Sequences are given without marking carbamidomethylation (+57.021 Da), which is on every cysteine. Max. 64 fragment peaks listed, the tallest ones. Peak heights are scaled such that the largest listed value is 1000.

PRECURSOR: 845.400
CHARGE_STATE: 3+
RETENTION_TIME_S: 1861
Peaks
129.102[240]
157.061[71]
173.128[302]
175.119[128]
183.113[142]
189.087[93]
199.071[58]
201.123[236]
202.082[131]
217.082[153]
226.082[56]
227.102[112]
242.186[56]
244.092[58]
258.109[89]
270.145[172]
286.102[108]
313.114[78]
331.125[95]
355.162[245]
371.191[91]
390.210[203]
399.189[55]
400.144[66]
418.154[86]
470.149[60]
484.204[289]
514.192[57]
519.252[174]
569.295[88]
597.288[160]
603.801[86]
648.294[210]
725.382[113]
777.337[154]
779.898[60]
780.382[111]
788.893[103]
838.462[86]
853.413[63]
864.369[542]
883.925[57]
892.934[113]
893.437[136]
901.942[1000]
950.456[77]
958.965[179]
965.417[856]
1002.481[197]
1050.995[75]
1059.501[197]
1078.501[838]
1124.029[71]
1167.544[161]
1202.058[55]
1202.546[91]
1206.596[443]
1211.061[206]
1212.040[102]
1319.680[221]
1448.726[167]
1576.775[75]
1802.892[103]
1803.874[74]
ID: ISSENSNPEQELKLTSEEESQR
P(correct): 0.99
Elemental formula: C102H168N30O45; Theoretical neutral mass: 2533.1780 Da; Share of listed intensity explained: 90%; Cleavages seen: 20 of 21
Identified fragments: y15++ at 901.94 | y8 at 965.42 | y9 at 1078.50 | y7 at 864.37 | y10 at 1206.60 | a2 at 173.13 | internal PEQE at 484.20 | internal PEQ at 355.16 | b2 at 201.12 | y11 at 1319.68 | y5 at 648.29 | y21++ at 1211.06 | y3 at 390.21 | y18++ at 1059.50 | y17++ at 1002.48 | y16++ at 958.97 | y4 at 519.25 | b3-H2O at 270.15 | y12 at 1448.73 | y20++ at 1167.54 | internal PEQEL at 597.29 | y6 at 777.34 | internal SE at 217.08 | b2-H2O at 183.11 | y15-NH3++ at 893.44 | internal NS at 202.08 | y1 at 175.12 | internal PEQELK at 725.38 | y15-H2O++ at 892.93 | internal PE at 227.10 | y13-NH3++ at 780.38 | y15 at 1802.89 | y13++ at 788.89 | internal SEN at 331.13 | internal TS at 189.09 | internal QEL at 371.19 | y21-NH3++ at 1202.55 | internal EQ at 258.11 | internal SSEN at 418.15 | y10++ at 603.80 | internal SEN-H2O at 313.11 | y16-NH3++ at 950.46 | y18-NH3++ at 1051.00 | y13 at 1576.78 | y19++ at 1124.03 | y14++ at 853.41 | internal EN at 244.09 | internal SE-H2O at 199.07 | internal LK at 242.19 | internal EN-H2O at 226.08 | b4-H2O at 399.19 | y21-H2O++ at 1202.06

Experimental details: The sample: run type: standard. The fragments were produced by HCD. No biological sample was used; the peptides were synthesised.